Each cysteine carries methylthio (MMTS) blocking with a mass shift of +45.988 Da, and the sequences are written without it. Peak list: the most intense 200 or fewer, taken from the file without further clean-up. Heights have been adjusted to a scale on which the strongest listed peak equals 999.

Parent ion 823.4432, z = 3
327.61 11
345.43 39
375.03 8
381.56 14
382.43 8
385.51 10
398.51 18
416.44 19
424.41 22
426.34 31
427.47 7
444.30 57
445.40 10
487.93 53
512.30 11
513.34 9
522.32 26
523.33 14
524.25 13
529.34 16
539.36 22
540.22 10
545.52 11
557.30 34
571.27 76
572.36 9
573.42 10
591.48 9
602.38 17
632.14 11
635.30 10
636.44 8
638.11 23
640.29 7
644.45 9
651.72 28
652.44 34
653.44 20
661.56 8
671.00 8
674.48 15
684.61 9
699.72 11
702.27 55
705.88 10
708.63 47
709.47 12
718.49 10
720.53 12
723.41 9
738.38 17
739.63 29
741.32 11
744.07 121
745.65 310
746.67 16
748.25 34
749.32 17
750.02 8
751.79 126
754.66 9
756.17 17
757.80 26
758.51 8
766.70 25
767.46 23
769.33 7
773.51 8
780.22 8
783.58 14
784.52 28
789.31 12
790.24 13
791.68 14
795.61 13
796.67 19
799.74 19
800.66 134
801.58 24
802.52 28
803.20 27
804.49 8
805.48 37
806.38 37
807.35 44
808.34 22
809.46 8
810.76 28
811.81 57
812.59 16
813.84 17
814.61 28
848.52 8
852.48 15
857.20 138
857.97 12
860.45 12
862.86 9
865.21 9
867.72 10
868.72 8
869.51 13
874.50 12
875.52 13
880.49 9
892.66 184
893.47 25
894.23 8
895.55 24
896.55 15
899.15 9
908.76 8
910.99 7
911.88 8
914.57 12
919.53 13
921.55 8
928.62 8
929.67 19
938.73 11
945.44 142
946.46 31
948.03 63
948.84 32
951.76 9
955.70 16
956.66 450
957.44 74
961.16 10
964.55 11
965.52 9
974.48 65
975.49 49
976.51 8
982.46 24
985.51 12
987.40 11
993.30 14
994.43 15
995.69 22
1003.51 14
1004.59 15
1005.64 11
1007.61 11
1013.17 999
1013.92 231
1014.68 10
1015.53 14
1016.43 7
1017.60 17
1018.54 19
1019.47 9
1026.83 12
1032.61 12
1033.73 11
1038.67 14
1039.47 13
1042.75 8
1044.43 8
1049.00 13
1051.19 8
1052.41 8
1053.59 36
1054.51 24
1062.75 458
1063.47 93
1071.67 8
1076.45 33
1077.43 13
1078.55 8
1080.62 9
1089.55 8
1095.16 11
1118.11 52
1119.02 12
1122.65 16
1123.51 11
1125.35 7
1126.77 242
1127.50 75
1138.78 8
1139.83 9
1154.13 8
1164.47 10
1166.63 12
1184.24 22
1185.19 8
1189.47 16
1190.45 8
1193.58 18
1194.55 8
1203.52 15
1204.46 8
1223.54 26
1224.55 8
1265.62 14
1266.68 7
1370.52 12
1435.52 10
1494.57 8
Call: TDQVIQALIALVNDPEPEHPLR (confidence 0.99)
Precursor mass error: +0.3 ppm
Explained intensity: 52%
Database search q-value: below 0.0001
Source protein: Ubiquitin-conjugating enzyme E2-18 kDa (BEMITA_LOCUS10927, A0A9P0AI97)
Protein positions: 101-122
Fragment matches: 444.30 b4; 445.40 b4+i; 487.93 y8^2; 522.32 y4; 539.36 b5-18; 540.22 b5-18+i; 557.30 b5; 744.07 y13^2; 745.65 y20-18^3; 751.79 y20^3; 800.66 y14^2; 857.20 y15^2; 892.66 y16^2; 956.66 y17^2; 974.48 y8; 975.49 y8+i; 982.46 b9; 1013.17 y18^2; 1053.59 b10; 1054.51 b10+i; 1062.75 y19^2; 1126.77 y20^2; 1184.24 y21^2

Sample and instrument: Derived from Bemisia tabaci. Experimental condition: material: whole adult insects; medium: cotton seedlings. Peptides were generated by digestion with trypsin. The mass spectrometer used for acquisition was LTQ Orbitrap Velos. MS2 resolution: low (0.5 m/z tolerance).